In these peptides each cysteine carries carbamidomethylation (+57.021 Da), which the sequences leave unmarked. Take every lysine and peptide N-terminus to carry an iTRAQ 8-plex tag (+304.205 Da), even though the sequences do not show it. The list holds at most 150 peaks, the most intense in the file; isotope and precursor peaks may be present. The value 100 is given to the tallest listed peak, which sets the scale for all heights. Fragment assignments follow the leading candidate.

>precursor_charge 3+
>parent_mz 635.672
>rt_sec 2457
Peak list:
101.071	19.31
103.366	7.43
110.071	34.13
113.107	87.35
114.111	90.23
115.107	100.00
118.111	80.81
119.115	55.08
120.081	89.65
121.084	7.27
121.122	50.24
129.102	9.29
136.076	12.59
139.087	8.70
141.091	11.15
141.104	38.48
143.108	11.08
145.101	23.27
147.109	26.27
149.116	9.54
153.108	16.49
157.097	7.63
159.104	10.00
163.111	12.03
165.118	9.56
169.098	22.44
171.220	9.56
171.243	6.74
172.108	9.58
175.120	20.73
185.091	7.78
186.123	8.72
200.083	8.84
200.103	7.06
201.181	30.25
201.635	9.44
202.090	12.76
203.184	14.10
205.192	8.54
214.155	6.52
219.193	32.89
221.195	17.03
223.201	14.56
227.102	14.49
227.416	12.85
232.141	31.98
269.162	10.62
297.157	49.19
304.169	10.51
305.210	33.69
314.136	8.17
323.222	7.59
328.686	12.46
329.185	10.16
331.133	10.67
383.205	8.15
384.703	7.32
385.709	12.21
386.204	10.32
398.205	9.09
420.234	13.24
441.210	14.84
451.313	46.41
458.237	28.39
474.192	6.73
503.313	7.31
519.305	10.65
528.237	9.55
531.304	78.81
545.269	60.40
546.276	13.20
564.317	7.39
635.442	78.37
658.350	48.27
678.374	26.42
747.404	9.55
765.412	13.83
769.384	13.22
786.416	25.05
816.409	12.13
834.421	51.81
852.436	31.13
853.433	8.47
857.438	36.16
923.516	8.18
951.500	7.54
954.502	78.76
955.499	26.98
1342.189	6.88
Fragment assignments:
  115.107 reporter
  114.111 reporter
  113.107 reporter
  118.111 reporter
  531.304 b2
  954.502 y9
  545.269 y5
  119.115 reporter
  834.421 b5-H2O
  121.122 reporter
  297.157 internal-PAQ
  658.350 y6
  141.104 internal-PA-CO
  857.438 y8
  232.141 y2
  852.436 b5
  458.237 y4
  955.499 y9 isotope
  678.374 b3
  786.416 y7
  169.098 internal-PA
  175.120 y1
  101.071 imm. Q
  441.210 y4-NH3
  227.102 internal-PE
  765.412 b4
  769.384 y7-NH3
  546.276 y5 isotope
  329.185 internal-QIS
  172.108 internal-AQ-CO
  528.237 y5-NH3
  747.404 b4-H2O
  853.433 b5 isotope
  923.516 a6
  314.136 internal-SPE
  185.091 internal-SP
  157.097 internal-SP-CO
  951.500 b6
  384.703 y7-H2O++
  503.313 a2
  200.103 internal-AQ
Possible sequences:
1) PEFSSVPAQISPEGR - secure
PTMs: only the fixed ones
Molecular formula: C77[13C]7H133N22[15N]O27
Intensity explained: 62%
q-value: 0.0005

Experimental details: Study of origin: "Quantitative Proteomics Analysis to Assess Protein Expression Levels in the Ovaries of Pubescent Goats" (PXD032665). Species of origin: Capra hircus. Experimental condition: strain: Anhui white goat; material: ovary; itraq mix: prepubertal and pubertal ovaries. The protease used was trypsin. Run on Q Exactive HF.